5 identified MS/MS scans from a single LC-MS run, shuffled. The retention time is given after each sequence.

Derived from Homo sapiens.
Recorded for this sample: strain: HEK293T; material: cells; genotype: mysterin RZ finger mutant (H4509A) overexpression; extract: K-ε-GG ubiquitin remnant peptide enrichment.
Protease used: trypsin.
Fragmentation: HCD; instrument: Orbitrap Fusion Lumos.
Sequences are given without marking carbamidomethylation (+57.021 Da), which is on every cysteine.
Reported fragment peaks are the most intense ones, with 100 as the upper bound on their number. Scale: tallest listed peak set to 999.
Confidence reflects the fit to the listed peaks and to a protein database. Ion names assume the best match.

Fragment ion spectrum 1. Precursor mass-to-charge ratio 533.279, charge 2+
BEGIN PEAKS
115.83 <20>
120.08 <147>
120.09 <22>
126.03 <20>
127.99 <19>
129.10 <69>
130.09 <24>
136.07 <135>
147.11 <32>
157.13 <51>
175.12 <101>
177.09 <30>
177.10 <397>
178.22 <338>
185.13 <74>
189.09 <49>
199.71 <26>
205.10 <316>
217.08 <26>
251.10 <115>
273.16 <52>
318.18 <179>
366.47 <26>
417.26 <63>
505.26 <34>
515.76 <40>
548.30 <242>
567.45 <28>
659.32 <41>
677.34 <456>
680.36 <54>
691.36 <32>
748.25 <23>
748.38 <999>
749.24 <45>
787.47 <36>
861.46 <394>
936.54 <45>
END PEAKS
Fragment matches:
120.08,imm(F)
157.13,int. LA-CO
175.12,y1
177.10,a2
185.13,int. LA
205.10,b2
318.18,b3
417.26,y2
548.30,y3
659.32,y4-H2O
677.34,y4
748.38,y5
861.46,y6
Interpretation: GFLAEMK(+114.04)R
Confidence: 0.99
Next best: none in contention
Recorded at 49.8 min

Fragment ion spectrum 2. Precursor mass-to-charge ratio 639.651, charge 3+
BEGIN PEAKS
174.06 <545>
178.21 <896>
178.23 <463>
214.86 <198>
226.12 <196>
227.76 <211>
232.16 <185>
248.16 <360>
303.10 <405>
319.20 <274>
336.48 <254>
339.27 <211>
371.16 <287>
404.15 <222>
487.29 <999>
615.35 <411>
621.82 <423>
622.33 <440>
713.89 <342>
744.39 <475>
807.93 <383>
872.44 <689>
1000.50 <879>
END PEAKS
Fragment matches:
174.06,b1
248.16,y2
303.10,b2
319.20,y3
404.15,b3
487.29,y5
615.35,y6
621.82,y10²⁺
622.33,y10²⁺ 13C
713.89,y12²⁺
744.39,y7
807.93,y14²⁺
872.44,y8
1000.50,y9
Interpretation: (+42.01)-METSALK(+114.04)QQEQPAATK
Confidence: 0.99
Next best: none in contention
Recorded at 54.7 min

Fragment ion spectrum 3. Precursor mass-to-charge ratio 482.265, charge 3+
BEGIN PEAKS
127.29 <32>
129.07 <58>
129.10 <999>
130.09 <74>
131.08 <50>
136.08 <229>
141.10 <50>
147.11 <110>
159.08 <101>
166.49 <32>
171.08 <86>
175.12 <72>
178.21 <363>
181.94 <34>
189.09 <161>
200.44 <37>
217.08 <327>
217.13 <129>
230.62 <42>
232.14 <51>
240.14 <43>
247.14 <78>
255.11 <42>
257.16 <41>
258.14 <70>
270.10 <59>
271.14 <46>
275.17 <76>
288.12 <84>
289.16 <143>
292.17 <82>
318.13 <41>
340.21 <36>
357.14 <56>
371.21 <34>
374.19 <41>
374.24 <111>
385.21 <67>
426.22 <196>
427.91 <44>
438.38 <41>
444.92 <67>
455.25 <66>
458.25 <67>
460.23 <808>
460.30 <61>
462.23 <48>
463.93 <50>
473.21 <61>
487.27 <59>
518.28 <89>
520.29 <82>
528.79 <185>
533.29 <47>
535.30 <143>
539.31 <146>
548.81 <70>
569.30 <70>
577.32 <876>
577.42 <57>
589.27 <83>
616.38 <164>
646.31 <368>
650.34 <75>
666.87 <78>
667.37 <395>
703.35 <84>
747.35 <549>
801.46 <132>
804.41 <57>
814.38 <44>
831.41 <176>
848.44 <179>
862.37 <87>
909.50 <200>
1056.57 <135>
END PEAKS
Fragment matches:
136.08,imm(Y)
175.12,y1
289.16,y2
292.17,b2
371.21,b3-H2O
385.21,y8³⁺
426.22,y3
427.91,y9³⁺
455.25,y6²⁺
487.27,int. PFK(+114.04)
518.28,b4-H2O
528.79,y7²⁺
539.31,y4
577.32,y8²⁺
650.34,y5-NH3
667.37,y5
909.50,y6
1056.57,y7
Interpretation: YKPFK(+114.04)QLHNR
Confidence: 0.99
Next best: none in contention
Looks chimeric with: TDTGEPMGR (2+, m/z 482.21): b2 217.08, y2 232.14, b3 318.13, y4 460.23, y7 747.35, y8 862.37
Recorded at 36.0 min

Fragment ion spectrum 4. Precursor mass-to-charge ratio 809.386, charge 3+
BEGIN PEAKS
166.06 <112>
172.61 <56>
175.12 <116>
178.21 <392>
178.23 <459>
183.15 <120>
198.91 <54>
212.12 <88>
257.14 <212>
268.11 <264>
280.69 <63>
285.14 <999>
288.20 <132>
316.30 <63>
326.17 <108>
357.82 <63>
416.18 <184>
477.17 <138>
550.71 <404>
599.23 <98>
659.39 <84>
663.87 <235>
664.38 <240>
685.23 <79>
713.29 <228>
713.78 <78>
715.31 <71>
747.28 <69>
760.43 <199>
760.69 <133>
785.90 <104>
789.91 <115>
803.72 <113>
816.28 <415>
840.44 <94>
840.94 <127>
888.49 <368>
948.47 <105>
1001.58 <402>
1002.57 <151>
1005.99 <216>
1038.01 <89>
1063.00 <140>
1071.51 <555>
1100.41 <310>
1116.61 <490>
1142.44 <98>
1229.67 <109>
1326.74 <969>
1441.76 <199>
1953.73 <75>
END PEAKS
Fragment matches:
175.12,y1
257.14,a2
285.14,b2
288.20,y2
326.17,int. DPI
416.18,b3
550.71,b9²⁺
599.23,b10²⁺
659.39,y4
663.87,y10²⁺
664.38,y10²⁺ 13C
713.29,b12²⁺
747.28,b6
760.43,y5
789.91,y12²⁺
803.72,precursor-NH3³⁺
840.44,y13²⁺
840.94,y13²⁺ 13C
888.49,y6
948.47,y15²⁺
1001.58,y7
1005.99,y16²⁺
1063.00,y17-NH3²⁺
1071.51,y17²⁺
1100.41,b9
1116.61,y8
1229.67,y9
1326.74,y10
1441.76,y11
Interpretation: FHMDSETHDPIDLQTK(+114.04)ELR
Confidence: 0.99
Next best: none in contention
Recorded at 61.4 min

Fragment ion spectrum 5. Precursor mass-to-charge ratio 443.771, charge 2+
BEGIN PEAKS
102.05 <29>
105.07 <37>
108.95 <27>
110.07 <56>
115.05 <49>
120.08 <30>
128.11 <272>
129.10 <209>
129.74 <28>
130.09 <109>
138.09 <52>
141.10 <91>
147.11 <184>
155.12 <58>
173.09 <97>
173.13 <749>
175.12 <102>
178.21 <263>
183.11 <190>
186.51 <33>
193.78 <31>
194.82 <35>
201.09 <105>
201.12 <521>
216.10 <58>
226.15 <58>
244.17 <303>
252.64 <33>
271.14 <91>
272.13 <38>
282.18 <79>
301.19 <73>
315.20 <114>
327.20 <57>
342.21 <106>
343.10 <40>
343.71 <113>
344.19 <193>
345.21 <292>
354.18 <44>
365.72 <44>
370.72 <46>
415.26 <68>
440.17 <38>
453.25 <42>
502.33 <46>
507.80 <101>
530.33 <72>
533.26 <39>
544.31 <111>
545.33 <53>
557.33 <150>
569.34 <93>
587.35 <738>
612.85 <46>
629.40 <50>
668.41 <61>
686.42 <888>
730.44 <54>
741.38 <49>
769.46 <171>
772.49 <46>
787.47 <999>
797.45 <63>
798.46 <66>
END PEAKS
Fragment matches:
129.10,y1-H2O
130.09,y1-NH3
147.11,y1
173.13,a2
183.11,b2-H2O
201.12,b2
226.15,y2-H2O
244.17,y2
282.18,b3-H2O
327.20,y3-H2O
342.21,int. VK(+114.04)
343.71,y5²⁺
344.19,int. K(+114.04)T
345.21,y3
370.72,b6²⁺
544.31,int. TVK(+114.04)T
569.34,y4-H2O
587.35,y4
668.41,y5-H2O
686.42,y5
769.46,y6-H2O
787.47,y6
Interpretation: VTVK(+114.04)TPK
Confidence: 0.99
Next best: none in contention
Recorded at 32.3 min